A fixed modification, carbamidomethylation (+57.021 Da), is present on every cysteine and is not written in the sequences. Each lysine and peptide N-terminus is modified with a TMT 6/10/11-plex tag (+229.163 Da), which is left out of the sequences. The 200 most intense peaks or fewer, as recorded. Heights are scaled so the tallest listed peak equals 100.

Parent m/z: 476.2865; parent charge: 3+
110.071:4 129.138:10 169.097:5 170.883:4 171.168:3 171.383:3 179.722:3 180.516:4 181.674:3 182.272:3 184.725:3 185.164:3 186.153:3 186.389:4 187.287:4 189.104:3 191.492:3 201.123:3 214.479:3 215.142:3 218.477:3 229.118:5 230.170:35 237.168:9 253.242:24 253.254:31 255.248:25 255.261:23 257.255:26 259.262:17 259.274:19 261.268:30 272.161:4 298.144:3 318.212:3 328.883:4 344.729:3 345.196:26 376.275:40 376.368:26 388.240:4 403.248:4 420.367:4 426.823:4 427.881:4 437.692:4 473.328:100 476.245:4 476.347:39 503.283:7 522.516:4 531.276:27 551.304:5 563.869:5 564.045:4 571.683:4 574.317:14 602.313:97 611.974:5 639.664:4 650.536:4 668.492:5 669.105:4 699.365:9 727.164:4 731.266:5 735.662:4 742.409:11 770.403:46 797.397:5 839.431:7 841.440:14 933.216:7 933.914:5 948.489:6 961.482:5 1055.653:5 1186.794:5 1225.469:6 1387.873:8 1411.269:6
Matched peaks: 376.28 (y1 +K), 473.33 (y2 +P), 237.17 (y2 2+), 345.20 (b1 +D), 531.28 (b2 +W), 602.31 (b3 +A), 699.37 (b4 +P), 770.40 (b5 +A), 841.44 (b6 +A), 503.28 (a2), 574.32 (a3), 742.41 (a5), 169.10 (internal-AP), 230.17 (intact tag), 129.14 (reporter ion)
Leading candidate: DWAPAALPK (prob. 99%)
Formula: C62[13C]8H109N13[15N]2O16; Error: -0.6 ppm; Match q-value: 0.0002; Stretches of unproven order: none

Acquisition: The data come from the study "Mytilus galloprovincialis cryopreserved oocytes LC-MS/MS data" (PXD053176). Taxon: Mytilus galloprovincialis. Proteolysis: trypsin. Measurements were performed with LTQ Orbitrap Elite as the instrument.